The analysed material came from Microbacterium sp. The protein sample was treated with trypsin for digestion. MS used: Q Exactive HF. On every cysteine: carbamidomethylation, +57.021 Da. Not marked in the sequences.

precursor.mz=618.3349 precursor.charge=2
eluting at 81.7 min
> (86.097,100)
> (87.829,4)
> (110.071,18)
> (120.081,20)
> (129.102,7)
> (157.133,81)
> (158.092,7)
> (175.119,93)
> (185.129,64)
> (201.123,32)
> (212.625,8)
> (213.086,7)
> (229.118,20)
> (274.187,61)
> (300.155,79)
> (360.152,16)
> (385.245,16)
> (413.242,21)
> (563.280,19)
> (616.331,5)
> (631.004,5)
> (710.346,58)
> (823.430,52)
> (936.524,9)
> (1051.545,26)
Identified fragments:
| m/z | ion |
|---|---|
| 175.119 | y1 |
| 274.187 | y2 |
| 563.280 | y5 |
| 710.346 | y6 |
| 823.430 | y7 |
| 936.524 | y8 |
| 1051.545 | y9 |
| 185.129 | b2 |
| 300.155 | b3 |
| 413.242 | b4 |
| 158.092 | y1-NH3 |
| 157.133 | a2 |
| 385.245 | a4 |
| 201.123 | internal LD-CO |
| 229.118 | internal LD |
| 86.097 | L/I immonium |
| 120.081 | F immonium |
Best hit: ALDILFSSDVR (confident)
Calculated mass: 1234.6558 Da
Error: -0.4 ppm
Intensity explained: 92%
Backbone bonds with an ion: 7 of 10
Neutral mass: 1234.655 Da